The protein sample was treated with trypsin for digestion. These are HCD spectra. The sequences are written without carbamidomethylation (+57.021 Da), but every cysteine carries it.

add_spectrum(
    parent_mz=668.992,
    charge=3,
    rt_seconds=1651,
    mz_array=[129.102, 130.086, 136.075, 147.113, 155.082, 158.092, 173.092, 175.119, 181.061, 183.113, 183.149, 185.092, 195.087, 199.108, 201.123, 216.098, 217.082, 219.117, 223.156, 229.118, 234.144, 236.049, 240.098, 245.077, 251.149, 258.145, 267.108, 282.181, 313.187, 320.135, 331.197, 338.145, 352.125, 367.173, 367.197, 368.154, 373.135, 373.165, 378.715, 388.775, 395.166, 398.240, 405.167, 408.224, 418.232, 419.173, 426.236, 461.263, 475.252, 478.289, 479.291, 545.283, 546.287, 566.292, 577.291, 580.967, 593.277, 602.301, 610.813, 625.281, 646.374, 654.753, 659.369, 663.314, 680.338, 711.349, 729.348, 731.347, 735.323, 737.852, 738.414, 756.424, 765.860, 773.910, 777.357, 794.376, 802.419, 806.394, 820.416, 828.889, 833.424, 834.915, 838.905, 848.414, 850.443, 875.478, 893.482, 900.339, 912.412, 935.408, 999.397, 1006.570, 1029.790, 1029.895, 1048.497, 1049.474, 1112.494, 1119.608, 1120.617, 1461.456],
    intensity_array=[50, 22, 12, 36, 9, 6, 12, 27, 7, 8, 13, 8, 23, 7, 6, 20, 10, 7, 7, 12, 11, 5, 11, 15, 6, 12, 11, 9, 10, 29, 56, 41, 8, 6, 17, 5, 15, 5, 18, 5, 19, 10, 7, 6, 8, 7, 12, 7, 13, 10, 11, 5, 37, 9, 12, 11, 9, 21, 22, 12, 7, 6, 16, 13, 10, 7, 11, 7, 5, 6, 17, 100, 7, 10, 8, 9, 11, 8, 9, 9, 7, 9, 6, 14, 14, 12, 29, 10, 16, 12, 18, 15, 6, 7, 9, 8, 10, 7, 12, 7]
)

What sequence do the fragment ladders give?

The uncharged mass of the precursor at m/z 668.992 (3+) is 2003.954 Da.

Beginning at water plus a proton (19.018), read the y ions from the C-terminus:
y1 147.113: +128.095 = K
y2 234.144: +87.031 = S
y3 331.197: +97.053 = P
y4 418.232: +87.035 = S
y5 475.252: +57.020 = G
y6 546.287: +71.035 = A
y7 659.369: +113.082 = L/I
y8 756.424: +97.055 = P
y9 893.482: +137.058 = H
y10 1006.570: +113.088 = L/I
MH+ exceeds the last y ion by 998.39, corresponding to a stretch of undetermined residues

b series, N-terminal end first, starting from the mass of a proton (1.007):
b 338.145: +337.138 = a stretch of undetermined residues
b 395.166: +57.021 = G
b 593.277: +198.111 = possibly P + T (order not shown)
b 900.339: +307.062 = possibly C(+57.02) + M(+15.99) (order not shown)
b 999.397: +99.058 = V
b 1112.494: +113.097 = L/I

Sequence with mass gaps: <gap 337.138>G<gap 198.111><gap 307.062>VLHPLAGSPSK. L stands for leucine or isoleucine, which have the same mass.

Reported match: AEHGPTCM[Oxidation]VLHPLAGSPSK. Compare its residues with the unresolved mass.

337.138 = AEH (calculated 337.139)
198.111 = PT (calculated 198.100)
307.062 = C[Carbamidomethyl]M[Oxidation] (calculated 307.066)
Calculated mass 2003.956 Da; observed 2003.954 Da.

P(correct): 0.99
Peak assignments:
- 129.102: y1-H2O
- 130.086: y1-NH3
- 147.113: y1
- 155.082: int(GP)
- 173.092: a2
- 185.092: int(SP)
- 195.087: int(HG)
- 199.108: int(PT)
- 216.098: int(AGS)
- 223.156: int(LH-CO)
- 234.144: y2
- 251.149: int(LH)
- 267.108: int(EH)
- 282.181: int(PLA)
- 313.187: y3-H2O
- 320.135: b3-H2O
- 331.197: y3
- 338.145: b3
- 367.173: a4
- 368.154: b7-H2O++
- 378.715: y8++
- 395.166: b4
- 418.232: y4
- 426.236: int(PLAGS)
- 475.252: y5
- 546.287: y6
- 593.277: b6
- 602.301: y17+++
- 625.281: b11++
- 659.369: y7
- 663.314: prec-NH3+++
- 738.414: y8-H2O
- 756.424: y8
- 765.860: b14++
- 794.376: b15++
- 828.889: b16-H2O++
- 875.478: y9-H2O
- 893.482: y9
- 900.339: b8
- 935.408: b9-CH4SO
- 999.397: b9
- 1006.570: y10
- 1112.494: b10